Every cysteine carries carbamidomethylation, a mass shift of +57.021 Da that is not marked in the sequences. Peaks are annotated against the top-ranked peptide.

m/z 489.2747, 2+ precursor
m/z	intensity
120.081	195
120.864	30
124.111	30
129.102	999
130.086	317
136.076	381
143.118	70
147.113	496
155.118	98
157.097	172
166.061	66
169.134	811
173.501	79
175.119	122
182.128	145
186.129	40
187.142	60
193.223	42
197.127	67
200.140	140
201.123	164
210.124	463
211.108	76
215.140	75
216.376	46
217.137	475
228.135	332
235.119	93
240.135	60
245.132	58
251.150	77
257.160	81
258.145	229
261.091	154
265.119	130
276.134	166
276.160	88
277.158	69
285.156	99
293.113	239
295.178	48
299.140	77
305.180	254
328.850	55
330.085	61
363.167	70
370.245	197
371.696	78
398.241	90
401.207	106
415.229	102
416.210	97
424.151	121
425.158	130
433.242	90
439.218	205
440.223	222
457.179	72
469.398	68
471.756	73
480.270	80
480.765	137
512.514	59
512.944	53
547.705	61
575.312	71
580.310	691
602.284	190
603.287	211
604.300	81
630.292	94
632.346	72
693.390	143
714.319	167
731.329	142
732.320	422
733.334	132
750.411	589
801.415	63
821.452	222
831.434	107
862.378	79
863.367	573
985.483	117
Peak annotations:
y(1) +K 147.113
y(3) +SA 305.180
y(4) +Q 433.242
y(5) +F 580.310
y(6) +I 693.390
y(7) +G 750.411
y(8) +A 821.452
b(1) +[Formyl]-K 157.097
b(2) +A 228.135
b(3) +G 285.156
b(4) +I 398.241
b(8) 831.434
y(1)-17 130.086
y(2)-17 201.123
y(4)-18 415.229
y(4)-17 416.210
b(2)-18 210.124
b(2)-17 211.108
b(7)-18^2+ 371.696
a(1) 129.102
a(2) 200.140
a(3) 257.160
a(4) 370.245
parent-18^2+ 480.270
parent-17^2+ 480.765
internal FQ 276.134
internal FQS 363.167
F immonium 120.081
Likeliest peptide: [Formyl]-KAGIFQSAK
ID confidence: 90%
Formula: C44H72N12O13; Calculated mass: 976.5342 Da; Share of listed intensity explained: 46%; Observed mass: 976.535 Da; Stretches of unproven order: S7-A8

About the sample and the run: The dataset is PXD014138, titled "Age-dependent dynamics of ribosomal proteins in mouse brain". Taxon: Mus musculus. Experimental condition: strain: CD-1 IGS. Peptides were generated by digestion with trypsin. Data were collected on Orbitrap Fusion.